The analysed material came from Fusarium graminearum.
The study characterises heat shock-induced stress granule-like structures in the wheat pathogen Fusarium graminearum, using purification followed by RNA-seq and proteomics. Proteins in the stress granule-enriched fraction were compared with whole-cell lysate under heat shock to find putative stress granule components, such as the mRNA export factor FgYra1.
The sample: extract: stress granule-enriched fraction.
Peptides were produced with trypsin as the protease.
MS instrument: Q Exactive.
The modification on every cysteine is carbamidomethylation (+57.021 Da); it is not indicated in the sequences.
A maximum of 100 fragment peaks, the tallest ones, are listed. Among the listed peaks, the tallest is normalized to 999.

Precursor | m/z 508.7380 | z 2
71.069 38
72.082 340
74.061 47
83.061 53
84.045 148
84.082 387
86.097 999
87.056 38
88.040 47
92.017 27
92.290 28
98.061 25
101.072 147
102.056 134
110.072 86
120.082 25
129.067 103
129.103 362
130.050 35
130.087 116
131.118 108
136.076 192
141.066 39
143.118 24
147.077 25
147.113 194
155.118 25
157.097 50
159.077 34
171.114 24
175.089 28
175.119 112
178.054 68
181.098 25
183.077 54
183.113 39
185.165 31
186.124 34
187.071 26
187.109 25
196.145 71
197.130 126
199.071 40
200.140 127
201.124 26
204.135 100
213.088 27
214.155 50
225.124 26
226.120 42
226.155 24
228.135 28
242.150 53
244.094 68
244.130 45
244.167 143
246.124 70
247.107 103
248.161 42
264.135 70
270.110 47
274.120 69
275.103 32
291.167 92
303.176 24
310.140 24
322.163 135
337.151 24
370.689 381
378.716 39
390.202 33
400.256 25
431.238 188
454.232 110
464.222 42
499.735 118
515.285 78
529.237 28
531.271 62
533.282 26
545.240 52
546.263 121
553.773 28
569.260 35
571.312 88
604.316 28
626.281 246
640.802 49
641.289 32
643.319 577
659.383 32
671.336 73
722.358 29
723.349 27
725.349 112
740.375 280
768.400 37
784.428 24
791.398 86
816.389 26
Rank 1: QYVGDYSGK
Match confidence: near certain, 99%
Modifications: none | Chemical formula: C45H65N11O16 | Calculated mass: 1015.4611 Da | Matched intensity: 33% | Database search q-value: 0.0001 | Organism: Gibberella zeae | Measured neutral mass: 1015.461 Da | Stretches of unproven order: Q1-Y2
Interpreted peaks: y1 +K at 147.113; y2 +G at 204.135; y3 +S at 291.167; y4 +Y at 454.232; y5 +D at 569.260; y6 +G at 626.281; y7 +V at 725.349; y1-H2O at 129.103; y1-NH3 at 130.087; y2-H2O at 186.124; y2-NH3 at 187.109; b2-H2O at 274.120; b2-NH3 at 275.103; b5-H2O at 545.240; a1 at 101.072; a2 at 264.135; precursor-H2O^2 at 499.735; imm V at 72.082; imm Q-NH3 at 84.045; imm K-NH3 at 84.082; imm D at 88.040; imm Y at 136.076